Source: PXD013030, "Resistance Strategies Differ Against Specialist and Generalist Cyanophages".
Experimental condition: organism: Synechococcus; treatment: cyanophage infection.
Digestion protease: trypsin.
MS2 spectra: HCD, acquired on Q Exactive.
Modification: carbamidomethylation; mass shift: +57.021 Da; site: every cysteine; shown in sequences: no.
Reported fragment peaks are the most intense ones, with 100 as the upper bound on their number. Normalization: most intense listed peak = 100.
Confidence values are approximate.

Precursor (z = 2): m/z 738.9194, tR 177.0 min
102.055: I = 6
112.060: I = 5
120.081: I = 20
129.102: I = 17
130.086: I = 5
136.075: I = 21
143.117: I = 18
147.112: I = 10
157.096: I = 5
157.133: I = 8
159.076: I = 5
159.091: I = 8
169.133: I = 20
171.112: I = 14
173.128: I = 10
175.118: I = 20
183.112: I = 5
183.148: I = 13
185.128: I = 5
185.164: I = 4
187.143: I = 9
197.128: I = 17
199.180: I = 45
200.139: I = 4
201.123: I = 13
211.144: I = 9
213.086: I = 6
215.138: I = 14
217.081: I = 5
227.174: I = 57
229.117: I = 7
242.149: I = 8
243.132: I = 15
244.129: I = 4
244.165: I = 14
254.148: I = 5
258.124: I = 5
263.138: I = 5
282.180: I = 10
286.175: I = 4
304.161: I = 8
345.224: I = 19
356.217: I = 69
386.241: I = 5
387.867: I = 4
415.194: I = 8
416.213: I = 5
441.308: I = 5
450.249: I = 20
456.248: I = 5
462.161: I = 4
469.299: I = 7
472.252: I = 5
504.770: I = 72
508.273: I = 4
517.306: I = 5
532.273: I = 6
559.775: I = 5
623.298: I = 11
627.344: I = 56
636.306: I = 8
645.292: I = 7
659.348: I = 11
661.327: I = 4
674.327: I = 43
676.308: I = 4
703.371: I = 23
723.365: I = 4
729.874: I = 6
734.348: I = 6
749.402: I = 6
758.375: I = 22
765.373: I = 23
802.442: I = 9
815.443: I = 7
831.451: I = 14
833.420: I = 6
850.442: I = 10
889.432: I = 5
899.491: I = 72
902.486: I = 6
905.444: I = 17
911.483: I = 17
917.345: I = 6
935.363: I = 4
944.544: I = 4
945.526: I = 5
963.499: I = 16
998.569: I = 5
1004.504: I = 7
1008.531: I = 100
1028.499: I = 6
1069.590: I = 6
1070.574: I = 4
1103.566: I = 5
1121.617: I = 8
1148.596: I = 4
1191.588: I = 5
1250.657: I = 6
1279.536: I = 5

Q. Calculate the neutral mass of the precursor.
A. 1475.824 Da, obtained as 2 × (m/z − 1.00728).

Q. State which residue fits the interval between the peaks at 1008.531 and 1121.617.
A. Difference 113.086, in line with leucine or isoleucine (L/I) (residue mass 113.084).

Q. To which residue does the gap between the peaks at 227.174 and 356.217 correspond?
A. The gap amounts to 129.043; the matching residue is glutamate (E) at residue mass 129.043.

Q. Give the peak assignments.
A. y1 +K 147.112, y2 +P 244.165, y4 +AA 386.241, y9 911.483, y9++ 456.248, y10 +P 1008.531, y10++ 504.770, y11 +L 1121.617, y12 +E 1250.657, b2 +LL 227.174, b3 +E 356.217, b4 +L 469.299, y1-H2O 129.102, y1-NH3 130.086, a2 199.180, a4 441.308, internal PPEAI 508.273, internal PPEAID 623.298, imm. E 102.055

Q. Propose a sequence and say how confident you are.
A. LLELPPEAIDAAPK
Reliability: high, 99%

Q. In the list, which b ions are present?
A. b2, b3 and b4.

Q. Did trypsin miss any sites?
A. Zero.